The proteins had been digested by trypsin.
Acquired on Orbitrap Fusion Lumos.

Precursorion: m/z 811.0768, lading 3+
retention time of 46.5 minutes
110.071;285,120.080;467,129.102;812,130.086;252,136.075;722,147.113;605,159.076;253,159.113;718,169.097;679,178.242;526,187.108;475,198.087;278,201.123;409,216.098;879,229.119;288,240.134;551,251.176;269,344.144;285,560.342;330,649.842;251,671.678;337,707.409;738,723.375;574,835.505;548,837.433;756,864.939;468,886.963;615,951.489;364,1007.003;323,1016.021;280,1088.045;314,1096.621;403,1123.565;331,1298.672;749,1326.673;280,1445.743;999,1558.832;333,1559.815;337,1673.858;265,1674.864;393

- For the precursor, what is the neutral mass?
  Subtract 1.00728 from the m/z and multiply the result by 3: 2430.209 Da.

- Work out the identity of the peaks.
    147.113 y1 +K
  560.342 y5
  707.409 y6 +F
  835.505 y7 +K
  1096.621 y9 +NF
  1298.672 y11 +SD
  649.842 y11++
  1445.743 y12 +F
  723.375 y12++
  1558.832 y13 +I
  1673.858 y14 +D
  837.433 y14++
  886.963 y15++ +V
  951.489 y16++ +E
  187.108 b2 +VS
  129.102 y1-H2O
  130.086 y1-NH3
  1007.003 y17-NH3++
  169.097 b2-H2O
  240.134 b3-H2O
  159.113 a2
  159.076 SA internal
  198.087 SQ-H2O internal
  201.123 EV-CO internal
  216.098 SQ internal
  229.119 EV internal
  344.144 EVD internal
  120.080 imm F
  1674.864 y14 M+1

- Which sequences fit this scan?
  VSAGSQEVDIFSDNFKFAQTLK 99%

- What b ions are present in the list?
  b2.